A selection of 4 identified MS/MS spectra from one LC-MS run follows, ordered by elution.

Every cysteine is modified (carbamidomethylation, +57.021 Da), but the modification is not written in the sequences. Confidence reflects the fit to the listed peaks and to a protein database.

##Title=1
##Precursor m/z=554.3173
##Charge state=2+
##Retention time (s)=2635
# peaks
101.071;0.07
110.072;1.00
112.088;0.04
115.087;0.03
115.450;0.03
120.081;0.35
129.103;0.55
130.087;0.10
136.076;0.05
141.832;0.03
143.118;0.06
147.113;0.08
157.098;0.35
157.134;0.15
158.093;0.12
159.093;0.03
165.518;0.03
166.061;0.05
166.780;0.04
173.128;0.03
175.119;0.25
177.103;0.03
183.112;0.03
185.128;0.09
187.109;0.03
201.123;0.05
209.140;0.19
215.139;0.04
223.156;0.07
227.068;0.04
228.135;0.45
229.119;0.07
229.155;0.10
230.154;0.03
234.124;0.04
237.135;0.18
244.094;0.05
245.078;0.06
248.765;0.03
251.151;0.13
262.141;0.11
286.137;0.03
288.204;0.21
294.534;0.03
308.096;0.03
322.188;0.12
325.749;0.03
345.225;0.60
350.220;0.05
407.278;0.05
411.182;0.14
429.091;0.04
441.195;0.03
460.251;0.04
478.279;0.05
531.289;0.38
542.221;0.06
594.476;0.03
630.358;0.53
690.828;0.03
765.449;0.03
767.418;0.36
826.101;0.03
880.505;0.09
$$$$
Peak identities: y1 at 175.119 | y2 at 288.204 | y3 at 345.225 | y4 at 460.251 | y5 at 531.289 | y6 at 630.358 | y7 at 767.418 | y8 at 880.505 | b1 at 157.098 | b2 at 228.135 | b4 at 478.279 | y1-NH3 at 158.093 | a1 at 129.103 | int AL-CO at 157.134 | int AL at 185.128 | int HV-CO at 209.140 | int LH-CO at 223.156 | int HV at 237.135 | int ADG at 244.094 | int LH at 251.151 | int ALH at 322.188 | int LHV at 350.220 | immonium H at 110.072 | immonium R-NH3 at 112.088
Shortlist:
#1 (carb)-IALHVADGLR	near certain, 99%
Modified residues: carbamylation on the N-terminus
Mass error: +0.4 ppm
Protein match: Leucine-rich repeat serine/threonine-protein kinase 2 (LRRK2, Q5S007)
Location: 1974-1983
Order taken from the database: none

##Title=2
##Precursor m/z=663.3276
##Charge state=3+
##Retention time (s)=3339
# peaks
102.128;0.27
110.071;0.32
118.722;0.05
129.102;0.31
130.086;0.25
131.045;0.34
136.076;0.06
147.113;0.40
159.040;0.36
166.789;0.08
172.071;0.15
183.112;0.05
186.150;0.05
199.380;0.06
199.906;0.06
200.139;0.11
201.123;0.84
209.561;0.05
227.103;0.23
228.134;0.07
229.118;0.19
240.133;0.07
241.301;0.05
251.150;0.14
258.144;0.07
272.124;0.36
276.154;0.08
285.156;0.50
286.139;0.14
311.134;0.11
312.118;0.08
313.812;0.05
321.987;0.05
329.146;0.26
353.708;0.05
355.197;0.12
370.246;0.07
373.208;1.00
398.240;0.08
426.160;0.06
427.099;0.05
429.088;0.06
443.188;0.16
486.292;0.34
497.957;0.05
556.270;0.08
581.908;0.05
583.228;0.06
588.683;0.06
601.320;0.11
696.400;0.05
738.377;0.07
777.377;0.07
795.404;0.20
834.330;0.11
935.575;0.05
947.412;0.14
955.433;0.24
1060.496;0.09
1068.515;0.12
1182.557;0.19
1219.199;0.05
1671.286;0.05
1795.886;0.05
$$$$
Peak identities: y1 at 147.113 | y2 at 276.154 | y3 at 373.208 | y4 at 486.292 | y5 at 601.320 | y6 at 738.377 | y7 at 795.404 | y8 at 955.433 | y9 at 1068.515 | y10 at 1182.557 | b1 at 159.040 | b2 at 272.124 | b3 at 329.146 | b4 at 443.188 | b5 at 556.270 | y1-H2O at 129.102 | y1-NH3 at 130.086 | y2-H2O at 258.144 | y3-H2O at 355.197 | b3-H2O at 311.134 | b4-NH3 at 426.160 | a1 at 131.045 | int GN at 172.071 | int NI-CO at 200.139 | int DL-CO at 201.123 | int PE at 227.103 | int NI at 228.134 | int DL at 229.118 | int IH at 251.150 | int LGN at 285.156 | int LGNI at 398.240 | immonium H at 110.071
Shortlist:
#1 (carb)-DLGNIIHNLCGHDLPEK	near certain, 99%
Modified residues: carbamylation on the N-terminus
Mass error: +1.4 ppm
Protein match: Phosphoinositide 3-kinase regulatory subunit 4 (PIK3R4, Q99570)
Location: 349-365
Order taken from the database: I6-H7

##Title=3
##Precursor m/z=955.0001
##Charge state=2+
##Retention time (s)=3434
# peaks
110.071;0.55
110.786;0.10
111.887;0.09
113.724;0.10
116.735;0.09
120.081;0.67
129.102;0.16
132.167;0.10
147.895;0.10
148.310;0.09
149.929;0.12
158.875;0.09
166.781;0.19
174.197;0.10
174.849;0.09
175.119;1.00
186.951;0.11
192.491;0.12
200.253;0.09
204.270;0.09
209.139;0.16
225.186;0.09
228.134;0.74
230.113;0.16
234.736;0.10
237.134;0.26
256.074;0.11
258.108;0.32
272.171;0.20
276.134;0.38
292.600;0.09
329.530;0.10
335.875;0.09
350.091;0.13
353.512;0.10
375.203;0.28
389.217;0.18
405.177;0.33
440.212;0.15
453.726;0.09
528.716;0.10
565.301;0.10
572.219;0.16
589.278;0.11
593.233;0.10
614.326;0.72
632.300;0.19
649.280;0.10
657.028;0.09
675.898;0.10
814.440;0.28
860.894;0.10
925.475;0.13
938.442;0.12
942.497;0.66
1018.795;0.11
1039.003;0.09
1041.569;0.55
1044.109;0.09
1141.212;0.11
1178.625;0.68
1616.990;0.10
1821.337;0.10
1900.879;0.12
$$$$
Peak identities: y1 at 175.119 | y3 at 389.217 | y5 at 614.326 | y7 at 814.440 | y8 at 942.497 | y9 at 1041.569 | y10 at 1178.625 | b2 at 228.134 | b3 at 375.203 | b5 at 632.300 | y8-NH3 at 925.475 | int VH-CO at 209.139 | int QE-CO at 230.113 | int VH at 237.134 | int QE at 258.108 | int FQ at 276.134 | int FQE at 405.177 | int PQVD at 440.212 | immonium H at 110.071 | immonium F at 120.081
Shortlist:
#1 (carb)-AIFQEVHVQSLPQVDR	near certain, 99%
Modified residues: carbamylation on the N-terminus
Mass error: +0.2 ppm
Protein match: MMS19 nucleotide excision repair protein homolog (MMS19, Q96T76)
Location: 133-148
Order taken from the database: A1-I2, Q4-E5, S10-L11, P12-Q13, V14-D15

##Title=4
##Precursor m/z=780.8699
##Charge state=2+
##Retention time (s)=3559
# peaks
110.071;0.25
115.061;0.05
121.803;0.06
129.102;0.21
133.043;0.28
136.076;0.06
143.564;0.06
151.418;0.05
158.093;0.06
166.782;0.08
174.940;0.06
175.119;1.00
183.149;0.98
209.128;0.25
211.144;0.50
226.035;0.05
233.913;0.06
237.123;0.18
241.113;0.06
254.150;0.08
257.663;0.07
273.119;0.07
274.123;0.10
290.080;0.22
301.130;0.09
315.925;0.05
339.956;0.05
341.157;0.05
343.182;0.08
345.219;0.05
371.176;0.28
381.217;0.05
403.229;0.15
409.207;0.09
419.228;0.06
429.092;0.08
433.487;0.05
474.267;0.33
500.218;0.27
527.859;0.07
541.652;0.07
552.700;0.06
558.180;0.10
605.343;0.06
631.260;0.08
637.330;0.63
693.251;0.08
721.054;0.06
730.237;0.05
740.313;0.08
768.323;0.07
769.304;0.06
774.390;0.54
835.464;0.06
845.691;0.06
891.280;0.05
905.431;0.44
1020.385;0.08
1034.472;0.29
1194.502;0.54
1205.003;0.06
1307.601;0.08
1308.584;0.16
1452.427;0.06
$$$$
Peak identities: y1 at 175.119 | y3 at 403.229 | y4 at 474.267 | y5 at 637.330 | y6 at 774.390 | y7 at 905.431 | y8 at 1034.472 | y9 at 1194.502 | b2 at 254.150 | y1-NH3 at 158.093 | y2-NH3 at 273.119 | a1 at 129.102 | int PL-CO at 183.149 | int PL at 211.144 | int LC at 274.123 | int CE at 290.080 | int HY at 301.130 | int PLC at 371.176 | int PLCE at 500.218 | int CEMH at 558.180 | int PLCEM at 631.260 | immonium H at 110.071 | immonium C(cam) at 133.043 | immonium Y at 136.076
Shortlist:
#1 (carb)-LPLCEMHYALDR	near certain, 99%
Modified residues: carbamylation on the N-terminus
Mass error: +1.8 ppm
Protein match: Probable helicase with zinc finger domain (HELZ, P42694)
Location: 598-609
Order taken from the database: L1-P2, L10-D11

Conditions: Sample: Homo sapiens. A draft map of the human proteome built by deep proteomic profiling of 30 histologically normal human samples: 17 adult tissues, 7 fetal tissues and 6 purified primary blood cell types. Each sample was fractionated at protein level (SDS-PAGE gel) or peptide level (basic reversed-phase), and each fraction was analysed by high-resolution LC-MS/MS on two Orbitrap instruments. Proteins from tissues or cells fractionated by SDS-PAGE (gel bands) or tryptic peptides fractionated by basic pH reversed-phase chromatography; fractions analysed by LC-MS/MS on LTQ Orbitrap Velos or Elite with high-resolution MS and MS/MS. Conditions of this sample: clinical group: histologically normal; time: adult; material: monocytes; extract: basic reversed-phase peptide fractionation; method: basic reversed-phase fractionation, LTQ Orbitrap Velos; fraction: 23. The digesting enzyme was trypsin. Fragmentation was done with HCD.